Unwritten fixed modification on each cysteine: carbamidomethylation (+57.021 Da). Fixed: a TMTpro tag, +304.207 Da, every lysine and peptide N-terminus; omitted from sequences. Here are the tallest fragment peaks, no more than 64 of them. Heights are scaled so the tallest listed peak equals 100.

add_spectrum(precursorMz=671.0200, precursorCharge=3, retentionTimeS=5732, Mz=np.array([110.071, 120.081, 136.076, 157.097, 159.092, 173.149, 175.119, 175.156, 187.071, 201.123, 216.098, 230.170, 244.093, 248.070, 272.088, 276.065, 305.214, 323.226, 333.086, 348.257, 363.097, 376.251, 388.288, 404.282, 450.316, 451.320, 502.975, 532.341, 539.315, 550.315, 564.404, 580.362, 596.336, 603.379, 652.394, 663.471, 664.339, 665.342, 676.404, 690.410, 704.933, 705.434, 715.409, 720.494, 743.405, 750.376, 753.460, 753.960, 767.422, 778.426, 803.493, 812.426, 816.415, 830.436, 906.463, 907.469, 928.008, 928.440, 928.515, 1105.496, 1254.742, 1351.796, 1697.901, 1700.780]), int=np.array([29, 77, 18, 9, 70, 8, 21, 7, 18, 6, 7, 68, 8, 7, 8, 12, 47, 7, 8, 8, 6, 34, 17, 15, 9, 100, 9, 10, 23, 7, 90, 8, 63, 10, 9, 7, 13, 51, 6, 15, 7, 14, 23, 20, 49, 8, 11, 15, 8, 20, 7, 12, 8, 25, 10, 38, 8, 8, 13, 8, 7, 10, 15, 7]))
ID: AYGFSCDGEGVLK, very strong, 99%
Mods: only the fixed ones
Chemical formula: C77[13C]14H141N17[15N]4O27S
Precursor mass error: +0.2 ppm
Intensity explained: 56%
Protein match: Protein C10 (C12orf57, Q99622)
Location: 68-80
Protein's organism: Homo sapiens
Neutral mass: 2010.038 Da
Order not shown by the fragments: C6-D7, G8-E9
Peak identities:
120.081  imm. F
136.076  imm. Y
157.097  internal-GV
187.071  internal-GE
244.093  internal-GEG
248.070  internal-SC
276.065  internal-CD
305.214  whole tag
333.086  internal-CDG
348.257  a1
363.097  internal-SCD
376.251  b1
451.320  y1
539.315  b2
564.404  y2
596.336  b3
663.471  y3
665.342  parent-NH3+++
715.409  a4
720.494  y4
743.405  b4
812.426  b5-H2O
830.436  b5
1105.496  b7

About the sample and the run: Taxonomy: Homo sapiens. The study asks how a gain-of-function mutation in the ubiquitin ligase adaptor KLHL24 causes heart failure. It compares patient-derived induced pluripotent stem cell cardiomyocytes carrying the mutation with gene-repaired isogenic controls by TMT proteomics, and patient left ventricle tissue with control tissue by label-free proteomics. Enzyme: trypsin. Instrument: Orbitrap Exploris 480 (fragmentation by HCD).